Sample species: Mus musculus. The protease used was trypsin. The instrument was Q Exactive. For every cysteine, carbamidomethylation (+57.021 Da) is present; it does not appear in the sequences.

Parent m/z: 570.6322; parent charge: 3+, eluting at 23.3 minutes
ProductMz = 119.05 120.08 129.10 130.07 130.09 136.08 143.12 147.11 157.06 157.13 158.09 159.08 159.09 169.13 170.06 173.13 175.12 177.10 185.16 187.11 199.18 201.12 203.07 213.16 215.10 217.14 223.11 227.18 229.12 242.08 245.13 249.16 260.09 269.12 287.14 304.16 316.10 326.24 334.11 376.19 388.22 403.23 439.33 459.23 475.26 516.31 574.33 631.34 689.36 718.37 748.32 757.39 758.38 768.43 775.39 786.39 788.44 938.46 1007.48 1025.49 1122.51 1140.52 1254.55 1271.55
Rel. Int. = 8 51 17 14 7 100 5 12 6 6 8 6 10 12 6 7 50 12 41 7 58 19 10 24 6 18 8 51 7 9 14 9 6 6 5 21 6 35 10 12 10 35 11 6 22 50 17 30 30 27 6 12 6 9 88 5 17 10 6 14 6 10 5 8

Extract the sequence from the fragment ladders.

With m/z 570.6322 and charge 3+, the precursor has a neutral mass of 1708.875 Da.

Take water plus a proton (19.018) as the start and read the y series from the C-terminus:
y1 175.12: +156.10 = R
y2 304.16: +129.04 = E
y3 403.23: +99.07 = V
y4 516.31: +113.08 = L/I
y5 631.34: +115.03 = D
y6 718.37: +87.03 = S
y7 775.39: +57.02 = G
y8 938.46: +163.07 = Y
y9 1025.49: +87.03 = S
y10 1140.52: +115.03 = D
y11 1271.55: +131.03 = M
MH+ - last y ion: 438.33 = an unread stretch

The b series goes from the N-terminus, and its starting value is a proton (1.007):
b2 227.18: +226.17 = possibly L/I + L/I
b3 326.24: +99.06 = V
b4 439.33: +113.09 = L/I

Putting the steps together: [226.17 Da]VLMDSYGSDLVER. This is not a full sequence. L is written for L/I.

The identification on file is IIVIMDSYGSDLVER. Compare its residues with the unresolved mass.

II accounts for the 226.17 gap (calc. 226.168).
Calculated mass 1708.871 Da; observed 1708.875 Da.

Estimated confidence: 0.99
Peak identities: Imm-Y (136.08); y7 (775.39); a2 (199.18); b2 (227.18); y4 (516.31); y1 (175.12); internal IV-CO (185.16); b3 (326.24); y3 (403.23); y5 (631.34); y6 (718.37); internal IV (213.16); y2 (304.16); internal DL-CO (201.12); internal IM-CO (217.14); y9 (1025.49); internal IM (245.13); y7-H2O (757.39); b4 (439.33); y8 (938.46); y10 (1140.52); internal MDS (334.11); internal DS (203.07); internal GSD-H2O (242.08); y1-NH3 (158.09); y11 (1271.55); internal DL (229.12); y9-H2O (1007.48); internal MDS-H2O (316.10); y10-H2O (1122.51); internal VIMD (459.23); internal GSD (260.09); y2-NH3 (287.14)